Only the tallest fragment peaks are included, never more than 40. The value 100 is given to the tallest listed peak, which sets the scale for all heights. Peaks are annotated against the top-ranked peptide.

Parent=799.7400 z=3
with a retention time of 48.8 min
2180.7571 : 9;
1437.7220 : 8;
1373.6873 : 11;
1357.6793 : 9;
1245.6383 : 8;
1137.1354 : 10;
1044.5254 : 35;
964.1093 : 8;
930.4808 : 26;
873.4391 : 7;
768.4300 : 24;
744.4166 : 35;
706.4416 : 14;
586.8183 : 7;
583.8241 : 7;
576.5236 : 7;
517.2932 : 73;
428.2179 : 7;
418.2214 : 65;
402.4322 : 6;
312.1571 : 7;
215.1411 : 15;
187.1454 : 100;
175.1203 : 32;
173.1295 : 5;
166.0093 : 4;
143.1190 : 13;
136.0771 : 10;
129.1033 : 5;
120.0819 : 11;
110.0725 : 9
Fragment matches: y1 +R 175.1203, y3 +GW 418.2214, y4 +V 517.2932, y6 +NI 744.4166, y8 +GE 930.4808, y9 +N 1044.5254, y12 +ESI 1373.6873, internal-TI-CO 187.1454, internal-TI 215.1411, immonium H 110.0725
Peptide candidates:
1) KTIC(cam)VGDHIESINGENIVGWR: strong
PTMs: carbamidomethylation on C4
Mass error: +3.1 ppm
Protein's organism: Homo sapiens
Neutral mass: 2396.198 Da

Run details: Organism: Homo sapiens. Fragmentation: HCD.